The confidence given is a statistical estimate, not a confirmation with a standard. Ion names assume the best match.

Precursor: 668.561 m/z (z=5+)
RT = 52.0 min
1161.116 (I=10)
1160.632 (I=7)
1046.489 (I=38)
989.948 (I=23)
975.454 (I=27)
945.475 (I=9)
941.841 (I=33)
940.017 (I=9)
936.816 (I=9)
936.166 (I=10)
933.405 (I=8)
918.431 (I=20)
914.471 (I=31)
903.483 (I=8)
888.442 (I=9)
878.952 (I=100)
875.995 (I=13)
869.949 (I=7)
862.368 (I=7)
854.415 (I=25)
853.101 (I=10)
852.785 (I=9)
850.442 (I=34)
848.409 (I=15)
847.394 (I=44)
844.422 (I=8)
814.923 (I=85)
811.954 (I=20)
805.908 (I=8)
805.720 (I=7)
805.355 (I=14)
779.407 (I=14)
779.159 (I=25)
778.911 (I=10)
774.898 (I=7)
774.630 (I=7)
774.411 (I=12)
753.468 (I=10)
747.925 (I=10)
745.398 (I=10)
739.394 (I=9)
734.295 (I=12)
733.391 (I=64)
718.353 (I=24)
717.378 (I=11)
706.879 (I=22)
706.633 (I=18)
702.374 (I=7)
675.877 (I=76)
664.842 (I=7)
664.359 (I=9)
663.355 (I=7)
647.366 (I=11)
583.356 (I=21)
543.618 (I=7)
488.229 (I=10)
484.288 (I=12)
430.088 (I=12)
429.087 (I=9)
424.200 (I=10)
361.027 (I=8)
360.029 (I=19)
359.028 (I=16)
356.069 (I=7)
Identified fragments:
m/z 747.925: y12^2
m/z 811.954: y13^2 +Q
m/z 875.995: y14^2 +Q
m/z 940.017: y15^2 +Q
m/z 1160.632: y19^2
m/z 852.785: y21^3 +HV
m/z 941.841: y24^3 +PGI
m/z 903.483: b24^3
m/z 850.442: b16-17^2
m/z 914.471: b17-17^2
Proposed peptide: LIGTMPGIHVSPEQQQQQLHSLREQVRTK
Confidence in the match: fairly confident, 90%
PTMs: none
Chemical formula: C143H240N46O44S
Monoisotopic mass: 3337.7677 Da
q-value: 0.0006
Species: Mus musculus
Residues whose order the peaks leave open: L1-M5, P6-I8, H9-V10, S11-Q14, Q18-E24, Q25-K29
Apparently also in the isolation window: IFRDGEEAGAYDGPRTADGIVSHLK, charge 4, m/z 669.34; its peaks: y4 484.288, y5 583.356, b6 718.353, y7 753.468, b7 847.394, b8 918.431, b9 975.454, b10 1046.489

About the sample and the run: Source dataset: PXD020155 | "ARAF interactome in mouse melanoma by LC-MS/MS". Source organism: Mus musculus. Conditions of this sample: strain: NRAS-mutated mouse melanoma cells; material: cultured melanoma cells; medium: HAM F-12 with 10% fetal bovine serum; extract: anti-ARAF immunoprecipitation, on-bead tryptic digest. Cleaved with trypsin. MS/MS on Q Exactive HF-X, fragmentation by HCD.